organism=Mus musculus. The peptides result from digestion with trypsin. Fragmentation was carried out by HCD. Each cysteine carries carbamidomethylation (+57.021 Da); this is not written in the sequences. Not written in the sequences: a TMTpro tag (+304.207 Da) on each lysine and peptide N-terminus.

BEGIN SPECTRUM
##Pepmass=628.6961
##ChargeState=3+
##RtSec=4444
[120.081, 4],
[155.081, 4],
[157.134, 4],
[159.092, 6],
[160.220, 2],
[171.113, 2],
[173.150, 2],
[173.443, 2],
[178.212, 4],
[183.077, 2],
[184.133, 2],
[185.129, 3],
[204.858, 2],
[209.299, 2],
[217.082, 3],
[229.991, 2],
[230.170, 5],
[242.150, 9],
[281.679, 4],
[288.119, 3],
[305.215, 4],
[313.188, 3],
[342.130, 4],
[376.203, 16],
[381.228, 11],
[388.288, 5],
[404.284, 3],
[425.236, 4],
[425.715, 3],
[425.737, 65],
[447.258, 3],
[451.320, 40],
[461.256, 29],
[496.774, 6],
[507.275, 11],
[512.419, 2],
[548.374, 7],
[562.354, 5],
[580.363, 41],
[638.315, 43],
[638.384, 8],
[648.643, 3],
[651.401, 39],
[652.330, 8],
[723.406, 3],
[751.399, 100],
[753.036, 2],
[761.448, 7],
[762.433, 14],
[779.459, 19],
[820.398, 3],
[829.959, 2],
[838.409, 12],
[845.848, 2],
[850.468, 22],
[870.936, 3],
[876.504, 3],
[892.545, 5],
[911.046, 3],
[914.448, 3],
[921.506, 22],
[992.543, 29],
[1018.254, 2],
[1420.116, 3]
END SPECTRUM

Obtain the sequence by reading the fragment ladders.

Precursor m/z 628.6961 at 3+ works out to 1883.066 Da neutral mass.

y-ion ladder, read starting at the C-terminus, from H2O plus a proton (19.018):
y1 451.320: +432.302 = K(+304.21)
y2 580.363: +129.043 = E
y3 651.401: +71.038 = A
y4 779.459: +128.058 = Q
y5 892.545: +113.086 = L/I
Difference between MH+ and the last y ion: 991.53 = an unread stretch

b series, N-terminal residue first, counted from a proton (1.007):
b2 507.275: +506.268 = maybe A + M, or D + S, after taking off the terminal +304.21; order not shown
b3 638.315: +131.040 = M
b4 751.399: +113.084 = L/I
b5 850.468: +99.069 = V
b6 921.506: +71.038 = A
b7 992.543: +71.037 = A

Combined: (506.268 Da)MLVAALQAEK. These steps give only the mass of each gap. L = Leu or Ile.

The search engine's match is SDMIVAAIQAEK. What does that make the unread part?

The gap of 506.268 is (+304.21)-SD, calculated 506.266.
Calculated mass 1883.068 Da; observed 1883.066 Da.

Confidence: very high
Explained peaks: y1 (451.320) | y2 (580.363) | y3 (651.401) | y4 (779.459) | y5 (892.545) | b2 (507.275) | b3 (638.315) | b4 (751.399) | b5 (850.468) | b6 (921.506) | b7 (992.543) | y2-H2O (562.354) | y2-H2O++ (281.679) | y4-H2O (761.448) | y4-NH3 (762.433) | y4-H2O++ (381.228) | a4 (723.406) | AI-CO internal (157.134) | VA internal (171.113) | AI internal (185.129) | IQ internal (242.150) | AIQ internal (313.188) | tag ion (305.215)